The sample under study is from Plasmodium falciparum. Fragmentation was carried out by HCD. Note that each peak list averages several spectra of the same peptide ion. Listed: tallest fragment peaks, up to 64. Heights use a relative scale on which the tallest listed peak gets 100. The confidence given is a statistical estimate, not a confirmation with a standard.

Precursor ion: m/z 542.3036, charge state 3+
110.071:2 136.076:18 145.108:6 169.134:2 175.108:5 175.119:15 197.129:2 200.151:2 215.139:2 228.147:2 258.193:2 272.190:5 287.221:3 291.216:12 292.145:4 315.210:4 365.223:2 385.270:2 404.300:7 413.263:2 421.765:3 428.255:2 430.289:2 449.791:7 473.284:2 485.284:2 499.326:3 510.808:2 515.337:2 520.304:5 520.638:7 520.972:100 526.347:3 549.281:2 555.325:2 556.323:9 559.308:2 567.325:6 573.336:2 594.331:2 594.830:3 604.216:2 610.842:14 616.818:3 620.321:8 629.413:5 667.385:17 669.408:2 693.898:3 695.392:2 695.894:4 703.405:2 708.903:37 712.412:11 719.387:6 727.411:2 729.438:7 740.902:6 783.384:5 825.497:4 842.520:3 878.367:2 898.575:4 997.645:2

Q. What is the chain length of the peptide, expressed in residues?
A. Length: 13 residues.

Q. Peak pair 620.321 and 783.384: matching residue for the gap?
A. The spacing of 163.063 matches tyrosine (Y), whose residue mass is 163.063.

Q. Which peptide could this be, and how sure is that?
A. [iTRAQ4plex]-M[Oxidation]ISGAYLGEIVRR
Certainty: 0.99

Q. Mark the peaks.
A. 136.076 = Imm-Y, 145.108 = whole tag, 175.119 = y1, 272.190 = y4²⁺, 292.145 = b1, 365.223 = y6²⁺, 413.263 = y3-NH3, 421.765 = y7²⁺, 430.289 = y3, 485.284 = b4-CH4SO, 520.972 = precursor-CH4SO³⁺, 526.347 = y4-NH3, 549.281 = b4, 556.323 = b5-CH4SO, 567.325 = y10²⁺, 610.842 = y11²⁺, 620.321 = b5, 667.385 = y12²⁺, 712.412 = y6-NH3, 719.387 = b6-CH4SO, 729.438 = y6, 783.384 = b6, 825.497 = y7-NH3, 842.520 = y7

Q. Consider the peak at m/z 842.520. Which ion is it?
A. At m/z 842.520 the ion is y7, which denotes the last 7 residues (LGEIVRR), charge 1+.

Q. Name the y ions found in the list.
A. y1, y3, y4, y6, y7, y10, y11 and y12.